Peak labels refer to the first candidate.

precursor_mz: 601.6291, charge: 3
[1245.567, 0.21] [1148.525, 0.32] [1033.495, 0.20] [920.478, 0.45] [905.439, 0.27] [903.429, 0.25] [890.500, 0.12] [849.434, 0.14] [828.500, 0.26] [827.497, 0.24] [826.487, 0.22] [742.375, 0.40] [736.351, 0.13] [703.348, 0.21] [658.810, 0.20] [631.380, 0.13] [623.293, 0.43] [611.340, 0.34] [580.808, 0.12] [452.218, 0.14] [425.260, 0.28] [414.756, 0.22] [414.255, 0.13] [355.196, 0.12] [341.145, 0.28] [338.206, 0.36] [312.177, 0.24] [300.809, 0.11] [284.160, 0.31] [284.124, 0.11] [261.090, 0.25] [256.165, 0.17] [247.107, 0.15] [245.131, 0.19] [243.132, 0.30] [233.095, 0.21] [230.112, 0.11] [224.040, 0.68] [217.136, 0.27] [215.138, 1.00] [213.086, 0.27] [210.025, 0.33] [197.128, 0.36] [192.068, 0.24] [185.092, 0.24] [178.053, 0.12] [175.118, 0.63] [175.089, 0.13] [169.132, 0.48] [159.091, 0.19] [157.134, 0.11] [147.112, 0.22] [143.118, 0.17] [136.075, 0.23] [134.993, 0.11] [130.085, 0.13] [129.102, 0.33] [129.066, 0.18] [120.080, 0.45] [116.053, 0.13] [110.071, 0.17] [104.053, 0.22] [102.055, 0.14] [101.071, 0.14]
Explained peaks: y1 +R (175.118) | y2 +H (312.177) | y3 +L (425.260) | y4 +W (611.340) | y5 +M (742.375) | y6 +Y (905.439) | y7 +Q (1033.495) | y8 +D (1148.525) | y9 +P (1245.567) | y9^2 (623.293) | y10^2 +A (658.810) | b2 +EI (243.132) | b3-H2O (338.206) | a1 (102.055) | a2 (215.138) | internal-APD (284.124) | internal-PDQ (341.145) | imm(Q) (101.071) | imm(M) (104.053) | imm(H) (110.071) | imm(Y) (136.075) | imm(W) (159.091)
Call: EILMAPDQYMWLHR [firm]
PTMs: none
Intensity explained: 42%
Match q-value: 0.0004
Order not shown by the fragments: E1-I2, L3-M4

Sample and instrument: Proteins were subjected to digestion with trypsin. The mass spectrometer was Q Exactive HF.